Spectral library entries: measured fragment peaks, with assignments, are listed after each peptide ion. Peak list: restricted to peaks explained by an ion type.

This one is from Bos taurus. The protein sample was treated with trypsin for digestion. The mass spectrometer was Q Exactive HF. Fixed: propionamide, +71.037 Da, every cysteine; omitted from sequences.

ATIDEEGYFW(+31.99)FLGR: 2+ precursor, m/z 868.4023
120.081	94	F immonium
136.076	100	Y immonium
155.082	19	b2-H2O
173.092	19	b2
175.119	31	y1
232.140	17	y2
268.165	21	b3-H2O
330.165	14	int. TID
492.295	14	y4
710.368	16	y5
857.433	26	y6
1020.491	23	y7
1077.535	86	y8
1206.551	34	y9
1450.635	37	y11
P(correct): 90%